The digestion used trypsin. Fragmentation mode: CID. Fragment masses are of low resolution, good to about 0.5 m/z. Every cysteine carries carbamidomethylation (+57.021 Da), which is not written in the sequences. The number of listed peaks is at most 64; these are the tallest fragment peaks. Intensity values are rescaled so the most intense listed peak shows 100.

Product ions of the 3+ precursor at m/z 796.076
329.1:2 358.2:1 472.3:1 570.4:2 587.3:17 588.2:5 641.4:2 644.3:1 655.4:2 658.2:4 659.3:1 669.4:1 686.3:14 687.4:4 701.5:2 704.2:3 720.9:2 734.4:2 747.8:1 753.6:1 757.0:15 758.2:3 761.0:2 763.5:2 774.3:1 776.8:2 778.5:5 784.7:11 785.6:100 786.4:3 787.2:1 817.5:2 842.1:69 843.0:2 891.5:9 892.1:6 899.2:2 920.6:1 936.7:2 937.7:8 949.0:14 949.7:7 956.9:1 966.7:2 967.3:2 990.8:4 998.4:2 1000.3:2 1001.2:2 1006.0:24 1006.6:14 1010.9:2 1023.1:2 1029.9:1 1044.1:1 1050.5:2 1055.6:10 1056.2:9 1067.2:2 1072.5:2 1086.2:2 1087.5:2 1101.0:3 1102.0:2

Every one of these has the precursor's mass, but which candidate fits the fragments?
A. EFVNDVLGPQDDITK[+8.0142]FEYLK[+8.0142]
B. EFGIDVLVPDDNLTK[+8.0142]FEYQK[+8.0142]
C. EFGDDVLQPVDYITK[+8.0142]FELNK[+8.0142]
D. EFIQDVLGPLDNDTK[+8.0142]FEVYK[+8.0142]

Answer: A
Ion matches (b and y): 13 for A, 4 for B, 5 for C and 2 for D.

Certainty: confident, 99%
Marked peaks:
mz,ion
587.3,b5-H2O
686.3,b6-H2O
757.0,y12^2
785.6,y13^2
842.1,y14^2
891.5,y15^2
949.0,y16^2
1006.0,y17^2
1055.6,y18^2